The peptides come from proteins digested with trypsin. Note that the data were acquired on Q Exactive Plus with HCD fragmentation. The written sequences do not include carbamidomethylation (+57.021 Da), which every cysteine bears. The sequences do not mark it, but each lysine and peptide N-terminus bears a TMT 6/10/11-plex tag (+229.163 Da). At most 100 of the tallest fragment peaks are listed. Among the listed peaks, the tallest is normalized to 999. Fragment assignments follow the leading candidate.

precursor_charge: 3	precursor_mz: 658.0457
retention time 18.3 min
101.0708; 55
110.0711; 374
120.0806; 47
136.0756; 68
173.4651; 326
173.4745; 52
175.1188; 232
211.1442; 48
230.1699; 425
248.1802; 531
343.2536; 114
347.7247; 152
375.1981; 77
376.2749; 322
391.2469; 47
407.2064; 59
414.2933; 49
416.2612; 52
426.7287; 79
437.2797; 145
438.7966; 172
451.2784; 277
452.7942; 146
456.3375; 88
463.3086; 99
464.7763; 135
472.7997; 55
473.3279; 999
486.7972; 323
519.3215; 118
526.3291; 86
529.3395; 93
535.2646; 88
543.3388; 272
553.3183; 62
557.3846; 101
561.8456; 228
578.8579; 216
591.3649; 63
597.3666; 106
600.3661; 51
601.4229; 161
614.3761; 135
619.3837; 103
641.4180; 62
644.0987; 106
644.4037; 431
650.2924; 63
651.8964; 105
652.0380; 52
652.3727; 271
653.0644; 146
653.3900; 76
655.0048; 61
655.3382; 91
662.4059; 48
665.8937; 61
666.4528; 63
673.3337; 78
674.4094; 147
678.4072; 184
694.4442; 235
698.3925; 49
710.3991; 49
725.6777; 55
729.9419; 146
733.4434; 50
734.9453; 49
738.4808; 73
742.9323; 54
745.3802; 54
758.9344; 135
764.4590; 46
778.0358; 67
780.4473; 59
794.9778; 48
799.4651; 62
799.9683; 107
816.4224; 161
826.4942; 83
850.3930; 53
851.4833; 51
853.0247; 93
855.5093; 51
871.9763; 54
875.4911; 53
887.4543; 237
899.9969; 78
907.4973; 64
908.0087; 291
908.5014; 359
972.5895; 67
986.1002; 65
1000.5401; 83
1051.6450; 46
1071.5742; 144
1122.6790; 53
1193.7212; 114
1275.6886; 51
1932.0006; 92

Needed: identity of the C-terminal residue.
That is arginine (R).

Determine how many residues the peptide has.
Residue count: 14.

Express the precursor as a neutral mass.
1971.115 Da, calculated as (m/z − 1.00728) × 3.

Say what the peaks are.
175.1188 (y1 +R); 375.1981 (y3 +AE); 745.3802 (y6 +QLE); 816.4224 (y7 +A); 887.4543 (y8 +A); 1000.5401 (y9 +I); 1071.5742 (y10 +A); 451.2784 (b4²⁺); 972.5895 (b5 +A); 486.7972 (b5²⁺); 543.3388 (b6²⁺ +I); 578.8579 (b7²⁺ +A); 614.3761 (b8²⁺ +A); 678.4072 (b9²⁺ +Q); 734.9453 (b10²⁺ +L); 799.4651 (b11²⁺ +E); 652.0380 (precursor-H2O³⁺); 652.3727 (precursor-NH3³⁺); 101.0708 (immonium Q); 230.1699 (cleaved tag); 799.9683 (b11²⁺ M+1)

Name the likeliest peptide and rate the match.
KANEAIAAQLEAER
Conf.: 99%
Other possibilities: -

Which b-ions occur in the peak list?
b4, b5, b6, b7, b8, b9, b10 and b11.

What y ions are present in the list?
y1, y3, y6, y7, y8, y9 and y10.